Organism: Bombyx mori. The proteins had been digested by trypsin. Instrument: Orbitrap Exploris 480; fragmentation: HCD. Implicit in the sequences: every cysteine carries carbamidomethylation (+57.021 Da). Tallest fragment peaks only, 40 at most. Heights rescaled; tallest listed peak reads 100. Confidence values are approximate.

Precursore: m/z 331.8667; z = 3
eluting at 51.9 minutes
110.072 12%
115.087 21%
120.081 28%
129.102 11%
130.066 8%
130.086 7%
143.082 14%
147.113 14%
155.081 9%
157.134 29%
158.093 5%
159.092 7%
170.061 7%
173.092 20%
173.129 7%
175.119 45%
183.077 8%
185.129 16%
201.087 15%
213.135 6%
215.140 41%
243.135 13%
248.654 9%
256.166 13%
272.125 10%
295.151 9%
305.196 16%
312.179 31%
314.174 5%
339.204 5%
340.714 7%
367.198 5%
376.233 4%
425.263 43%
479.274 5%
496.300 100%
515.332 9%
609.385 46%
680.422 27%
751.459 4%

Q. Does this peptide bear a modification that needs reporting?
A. None.

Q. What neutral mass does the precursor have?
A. Result 992.578 Da; calc: (m/z − 1.00728) × 3.

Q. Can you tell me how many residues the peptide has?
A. The peptide has 9 residues.

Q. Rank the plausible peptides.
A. LEAALALHR (almost certain, 99%)

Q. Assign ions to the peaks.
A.
110.072,H immonium
115.087,internal AA-CO
143.082,internal AA
157.134,internal AL-CO
158.093,y1-NH3
173.092,internal EA-CO
175.119,y1
183.077,internal EA-H2O
185.129,internal AL
201.087,internal EA
213.135,y3++
215.140,a2
243.135,b2
248.654,y4++
256.166,internal AAL
272.125,internal EAA
295.151,y2-NH3
305.196,y5++
312.179,y2
314.174,b3
340.714,y6++
367.198,b4-H2O
376.233,y7++
425.263,y3
479.274,y4-NH3
496.300,y4
609.385,y5
680.422,y6
751.459,y7

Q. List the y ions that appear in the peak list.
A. y1, y2, y3, y4, y5, y6 and y7.

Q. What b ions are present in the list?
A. b2 and b3.

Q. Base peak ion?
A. At m/z 496.300 the ion is y4, which denotes the last 4 residues (ALHR), charge 1+.